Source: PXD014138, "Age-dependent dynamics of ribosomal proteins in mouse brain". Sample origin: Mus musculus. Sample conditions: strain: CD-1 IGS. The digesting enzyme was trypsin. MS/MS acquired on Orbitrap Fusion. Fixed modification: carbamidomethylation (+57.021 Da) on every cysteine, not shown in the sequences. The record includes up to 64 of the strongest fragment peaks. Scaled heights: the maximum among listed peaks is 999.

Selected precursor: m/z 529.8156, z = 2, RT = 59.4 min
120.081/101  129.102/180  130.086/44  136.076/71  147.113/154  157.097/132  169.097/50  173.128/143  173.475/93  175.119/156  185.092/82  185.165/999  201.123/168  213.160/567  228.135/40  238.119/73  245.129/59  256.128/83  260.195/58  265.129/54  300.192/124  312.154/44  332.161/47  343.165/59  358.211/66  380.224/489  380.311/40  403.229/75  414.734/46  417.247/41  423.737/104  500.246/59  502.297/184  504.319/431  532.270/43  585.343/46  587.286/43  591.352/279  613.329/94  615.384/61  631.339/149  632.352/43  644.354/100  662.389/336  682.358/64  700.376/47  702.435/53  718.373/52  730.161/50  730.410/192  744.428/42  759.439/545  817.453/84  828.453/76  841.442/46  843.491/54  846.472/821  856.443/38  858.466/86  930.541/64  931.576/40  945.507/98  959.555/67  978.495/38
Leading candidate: VLSPASPFLK (99%)
PTMs: none; Chemical formula: C51H83N11O13; Theoretical neutral mass: 1057.6172 Da; Mass error: -0.5 ppm; Bond coverage: 8 of 9; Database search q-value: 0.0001; Source protein: Cadherin-15 (Cdh15, P33146); Protein positions: 435-444
Interpreted peaks: y1 (147.113); y2 (260.195); y4 (504.319); y5 (591.352); y6 (662.389); y7 (759.439); y7++ (380.224); y8 (846.472); y8++ (423.737); y9 (959.555); b2 (213.160); b3 (300.192); y1-H2O (129.102); y1-NH3 (130.086); y8-H2O++ (414.734); a2 (185.165); internal SP-CO (157.097); internal PA (169.097); internal LS-CO (173.128); internal SP (185.092); internal LS (201.123); internal SPA-H2O (238.119); internal PF (245.129); internal SPA (256.128); internal SPF (332.161); internal PFL (358.211); immonium F (120.081)